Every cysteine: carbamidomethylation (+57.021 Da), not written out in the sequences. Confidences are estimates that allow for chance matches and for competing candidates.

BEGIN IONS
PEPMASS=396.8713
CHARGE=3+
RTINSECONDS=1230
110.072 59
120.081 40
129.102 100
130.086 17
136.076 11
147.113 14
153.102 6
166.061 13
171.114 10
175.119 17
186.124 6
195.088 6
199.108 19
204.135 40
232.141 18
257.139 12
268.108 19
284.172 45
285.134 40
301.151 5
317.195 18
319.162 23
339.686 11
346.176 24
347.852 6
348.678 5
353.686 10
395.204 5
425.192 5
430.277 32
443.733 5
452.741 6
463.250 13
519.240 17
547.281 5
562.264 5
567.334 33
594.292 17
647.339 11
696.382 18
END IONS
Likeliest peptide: FHGTVKAEN[+0.9840]GK (prob. 0.99)
Mods: deamidation on N9
Calculated monoisotopic mass: 1187.5935 Da
Mass error: -1.2 ppm
From protein: Glyceraldehyde-3-phosphate dehydrogenase (GAPDH, P04406)
Position in protein: 56-66
Organism: Homo sapiens
Precursor neutral mass: 1187.592 Da
Fragment assignments: {"129.102": "y_1-H2O", "110.072": "Imm-H", "120.081": "Imm-F", "285.134": "b_2", "204.135": "y_2", "319.162": "y_3", "130.086": "y_1-NH3", "519.240": "y_5", "147.113": "y_1", "257.139": "a_2", "647.339": "y_6", "452.741": "y_9^2", "186.124": "y_2-H2O", "347.852": "y_10^3", "395.204": "int. HGTV", "443.733": "y_9-H2O^2", "301.151": "y_3-H2O", "425.192": "b_4-H2O"}

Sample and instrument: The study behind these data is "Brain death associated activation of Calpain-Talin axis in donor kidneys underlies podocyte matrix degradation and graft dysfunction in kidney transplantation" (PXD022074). The sample was prepared from Homo sapiens. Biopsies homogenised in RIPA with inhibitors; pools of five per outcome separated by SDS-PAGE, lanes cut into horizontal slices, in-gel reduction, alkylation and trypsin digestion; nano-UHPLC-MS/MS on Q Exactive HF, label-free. Recorded for this sample: run type: fraction series; material: kidney cortex biopsy, pooled; fraction: gel slice 16. Proteins were cut into peptides with trypsin. Measurements were performed with Q Exactive HF as the instrument.